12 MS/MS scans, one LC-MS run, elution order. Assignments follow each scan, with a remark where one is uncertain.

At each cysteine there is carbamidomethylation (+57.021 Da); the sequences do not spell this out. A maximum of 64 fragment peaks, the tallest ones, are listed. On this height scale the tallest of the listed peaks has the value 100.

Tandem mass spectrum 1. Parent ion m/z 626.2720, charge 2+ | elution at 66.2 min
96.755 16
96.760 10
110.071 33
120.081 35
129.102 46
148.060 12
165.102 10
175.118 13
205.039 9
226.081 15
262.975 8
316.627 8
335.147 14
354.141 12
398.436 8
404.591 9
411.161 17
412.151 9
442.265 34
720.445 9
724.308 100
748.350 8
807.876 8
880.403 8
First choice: ENQGVPYECR, probability 80%
Peak labels: y1 +R (175.12), y2 +C (335.15), y5 +PYE (724.31), y7 +GV (880.40), b2-H2O (226.08), b3-H2O (354.14), b4-H2O (411.16), b4-NH3 (412.15)

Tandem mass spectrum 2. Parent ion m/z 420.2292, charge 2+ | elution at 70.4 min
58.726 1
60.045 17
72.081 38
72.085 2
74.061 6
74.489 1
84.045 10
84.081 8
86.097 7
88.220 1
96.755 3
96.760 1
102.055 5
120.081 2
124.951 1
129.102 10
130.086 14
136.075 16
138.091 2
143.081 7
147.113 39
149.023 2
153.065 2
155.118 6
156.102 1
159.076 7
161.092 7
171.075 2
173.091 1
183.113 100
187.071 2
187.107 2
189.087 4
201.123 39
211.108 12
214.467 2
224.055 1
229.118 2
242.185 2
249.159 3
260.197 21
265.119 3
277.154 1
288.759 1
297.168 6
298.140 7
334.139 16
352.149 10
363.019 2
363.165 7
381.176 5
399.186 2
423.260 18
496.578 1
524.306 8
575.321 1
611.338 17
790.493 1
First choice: EVSTYIK, probability 90%
Peak labels: y1 +K (147.11), y2 +I (260.20), y3 +Y (423.26), y4 +T (524.31), y5 +S (611.34), b2 +EV (229.12), y1-H2O (129.10), y1-NH3 (130.09), y2-H2O (242.19), y5-H2O²⁺ (297.17), b2-H2O (211.11), b3-H2O (298.14), b4-H2O (399.19), a1 (102.06), a2 (201.12), internal-ST-CO (161.09), internal-ST-H2O (171.08), internal-VS (187.11), internal-ST (189.09), internal-YI-CO (249.16), internal-TY (265.12), internal-YI (277.15), internal-STY-H2O (334.14), internal-STY (352.15), imm S (60.05), imm V (72.08), imm T (74.06), imm E-H2O (84.05), imm K-NH3 (84.08), imm L/I (86.10), imm Y (136.08)

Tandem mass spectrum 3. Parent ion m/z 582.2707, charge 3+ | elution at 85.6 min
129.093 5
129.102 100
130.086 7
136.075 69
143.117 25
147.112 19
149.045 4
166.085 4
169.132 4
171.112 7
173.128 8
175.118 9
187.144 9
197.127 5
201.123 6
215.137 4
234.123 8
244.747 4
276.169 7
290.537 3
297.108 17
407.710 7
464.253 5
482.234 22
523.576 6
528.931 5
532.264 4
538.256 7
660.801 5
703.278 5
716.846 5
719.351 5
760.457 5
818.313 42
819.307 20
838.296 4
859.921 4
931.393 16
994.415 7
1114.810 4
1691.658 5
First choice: no confident match

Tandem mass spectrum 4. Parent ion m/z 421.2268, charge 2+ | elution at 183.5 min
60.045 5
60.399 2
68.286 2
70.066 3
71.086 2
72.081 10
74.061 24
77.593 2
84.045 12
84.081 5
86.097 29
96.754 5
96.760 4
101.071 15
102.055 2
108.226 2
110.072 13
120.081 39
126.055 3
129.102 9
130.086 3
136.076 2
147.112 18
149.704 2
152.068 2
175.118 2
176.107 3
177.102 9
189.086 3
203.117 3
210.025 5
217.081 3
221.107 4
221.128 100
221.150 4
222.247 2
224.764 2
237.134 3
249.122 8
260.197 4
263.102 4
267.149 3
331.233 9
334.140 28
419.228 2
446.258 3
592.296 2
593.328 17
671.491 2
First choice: TFFDAIK, probability 85%
Peak labels: y1 +K (147.11), y2 +I (260.20), y3 +A (331.23), y4 +D (446.26), y5 +F (593.33), b2 +TF (249.12), y1-H2O (129.10), y1-NH3 (130.09), a1 (74.06), a2 (221.13), internal-FD (263.10), internal-FDA (334.14), imm K-NH3 (84.08), imm L/I (86.10), imm F (120.08)

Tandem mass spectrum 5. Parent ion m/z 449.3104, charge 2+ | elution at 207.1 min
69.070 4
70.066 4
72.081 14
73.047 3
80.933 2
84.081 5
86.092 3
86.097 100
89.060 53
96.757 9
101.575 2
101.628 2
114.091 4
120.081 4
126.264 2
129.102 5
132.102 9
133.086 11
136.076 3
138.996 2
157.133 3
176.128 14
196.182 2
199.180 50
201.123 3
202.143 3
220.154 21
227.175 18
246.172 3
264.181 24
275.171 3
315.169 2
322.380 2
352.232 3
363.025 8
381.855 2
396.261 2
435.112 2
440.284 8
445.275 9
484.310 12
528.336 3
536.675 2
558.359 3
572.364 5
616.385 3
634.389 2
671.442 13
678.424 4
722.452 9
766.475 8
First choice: LILIGLQK, probability 60%
Peak labels: y2 +QK (275.17), y4 +GL (445.28), y5 +I (558.36), y6 +L (671.44), b2 +LI (227.18), y1-H2O (129.10), a2 (199.18), imm K-NH3 (84.08), imm L/I (86.10)

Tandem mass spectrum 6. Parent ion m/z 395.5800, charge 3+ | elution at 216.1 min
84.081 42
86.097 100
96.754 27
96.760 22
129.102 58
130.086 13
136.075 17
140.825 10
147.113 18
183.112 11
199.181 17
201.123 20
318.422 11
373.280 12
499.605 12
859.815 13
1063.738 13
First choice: KNRQVWLLK, probability 70%
Peak labels: y1 +K (147.11), y3 +LL (373.28), y1-H2O (129.10), y1-NH3 (130.09), imm K-NH3 (84.08), imm L/I (86.10)

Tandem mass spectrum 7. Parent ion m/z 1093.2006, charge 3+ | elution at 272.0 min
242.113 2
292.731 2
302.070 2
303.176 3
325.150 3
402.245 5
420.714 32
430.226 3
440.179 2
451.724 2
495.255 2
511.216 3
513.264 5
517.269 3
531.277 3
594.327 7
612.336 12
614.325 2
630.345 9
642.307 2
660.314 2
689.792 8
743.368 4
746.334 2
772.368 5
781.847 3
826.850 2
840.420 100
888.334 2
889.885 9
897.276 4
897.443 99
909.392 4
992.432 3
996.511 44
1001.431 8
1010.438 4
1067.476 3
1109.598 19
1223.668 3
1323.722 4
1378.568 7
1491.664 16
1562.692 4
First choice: unidentified

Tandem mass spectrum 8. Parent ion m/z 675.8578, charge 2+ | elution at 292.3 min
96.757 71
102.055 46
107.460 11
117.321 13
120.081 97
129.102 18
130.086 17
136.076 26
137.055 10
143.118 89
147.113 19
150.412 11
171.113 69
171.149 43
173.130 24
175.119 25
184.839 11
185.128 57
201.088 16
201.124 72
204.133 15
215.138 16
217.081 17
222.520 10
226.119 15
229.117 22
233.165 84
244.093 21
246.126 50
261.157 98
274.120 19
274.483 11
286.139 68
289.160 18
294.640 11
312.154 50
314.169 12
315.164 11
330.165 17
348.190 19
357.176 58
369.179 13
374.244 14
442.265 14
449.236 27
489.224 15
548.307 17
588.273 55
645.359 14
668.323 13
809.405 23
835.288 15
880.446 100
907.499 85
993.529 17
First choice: GLDALANFVTSGGK as its M+1 isotope, probability 90%
Peak labels: y1 +K (147.11), y2 +G (204.13), y3 +G (261.16), y4 +S (348.19), y5 +T (449.24), y6 +V (548.31), y8 +NF (809.41), y9 +A (880.45), y10 +L (993.53), b2 +GL (171.11), b3 +D (286.14), b4 +A (357.18), y1-H2O (129.10), y1-NH3 (130.09), a2 (143.12), internal-VT-CO (173.13), internal-AL (185.13), internal-VT (201.12), internal-LD (229.12), imm F (120.08)

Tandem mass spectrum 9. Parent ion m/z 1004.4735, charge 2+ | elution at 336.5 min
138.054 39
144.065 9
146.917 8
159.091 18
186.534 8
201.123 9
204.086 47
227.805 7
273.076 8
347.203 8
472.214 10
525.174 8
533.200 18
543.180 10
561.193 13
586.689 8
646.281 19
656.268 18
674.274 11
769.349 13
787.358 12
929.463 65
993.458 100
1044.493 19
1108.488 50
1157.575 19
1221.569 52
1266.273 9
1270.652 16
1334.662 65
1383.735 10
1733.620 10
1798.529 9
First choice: no confident match

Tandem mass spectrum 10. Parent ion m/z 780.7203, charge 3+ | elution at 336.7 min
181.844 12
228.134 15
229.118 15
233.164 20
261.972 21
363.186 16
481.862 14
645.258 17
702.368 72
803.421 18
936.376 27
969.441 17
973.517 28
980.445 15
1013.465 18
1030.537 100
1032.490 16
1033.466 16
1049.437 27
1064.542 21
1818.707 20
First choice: unknown

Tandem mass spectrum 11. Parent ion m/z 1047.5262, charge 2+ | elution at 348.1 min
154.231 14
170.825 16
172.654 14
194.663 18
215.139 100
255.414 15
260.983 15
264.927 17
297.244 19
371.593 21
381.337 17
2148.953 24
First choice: ITIGDIPIYTENSWRCR, probability 45%
Peak labels: b2 +IT (215.14)

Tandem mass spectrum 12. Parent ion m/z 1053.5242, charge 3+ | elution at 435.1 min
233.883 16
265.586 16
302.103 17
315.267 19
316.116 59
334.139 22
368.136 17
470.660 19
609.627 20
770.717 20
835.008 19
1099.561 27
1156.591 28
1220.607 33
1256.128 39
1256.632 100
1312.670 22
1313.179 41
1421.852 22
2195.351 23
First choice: unassigned

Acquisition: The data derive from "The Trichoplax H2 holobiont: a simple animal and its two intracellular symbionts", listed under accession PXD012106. Taxon: Trichoplax sp. H2. Recorded for this sample: material: whole animals. The proteins had been digested by trypsin. Mass spectrometer Q Exactive, fragmentation HCD.